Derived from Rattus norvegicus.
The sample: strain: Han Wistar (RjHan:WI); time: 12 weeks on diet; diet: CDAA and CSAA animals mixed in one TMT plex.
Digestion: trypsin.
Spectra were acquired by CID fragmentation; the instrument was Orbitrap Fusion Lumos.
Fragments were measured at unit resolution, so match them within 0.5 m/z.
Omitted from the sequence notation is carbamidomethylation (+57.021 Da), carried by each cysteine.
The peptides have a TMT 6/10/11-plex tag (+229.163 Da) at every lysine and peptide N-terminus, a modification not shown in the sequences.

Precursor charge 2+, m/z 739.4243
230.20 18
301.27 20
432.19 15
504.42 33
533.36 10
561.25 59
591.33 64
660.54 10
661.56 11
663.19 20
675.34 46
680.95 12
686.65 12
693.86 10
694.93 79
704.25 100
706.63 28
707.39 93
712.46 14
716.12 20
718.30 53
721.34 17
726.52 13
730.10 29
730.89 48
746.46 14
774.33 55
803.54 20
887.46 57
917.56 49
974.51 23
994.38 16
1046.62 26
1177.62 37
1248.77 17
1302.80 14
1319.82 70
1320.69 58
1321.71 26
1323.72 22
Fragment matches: {"504.42": "y3", "591.33": "y4", "704.25": "y5", "803.54": "y6", "917.56": "y7", "1046.62": "y8", "1177.62": "y9", "301.27": "b1", "432.19": "b2", "561.25": "b3", "675.34": "b4", "774.33": "b5", "887.46": "b6", "974.51": "b7", "694.93": "b9^2", "533.36": "a3", "730.89": "precursor-18^2"}
Top candidate: AMENVLSGKA (confidence 99%)
Molecular formula: C58[13C]8H114N14[15N]2O19S | Explained intensity: 55% | Backbone bonds with an ion: 8 of 9 | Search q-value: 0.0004 | Protein: NADH dehydrogenase [ubiquinone] 1 alpha subcomplex subunit 2 (Ndufa2, D3ZS58) | Location: 89-98 | Order not fixed by the main ion series: G8-K9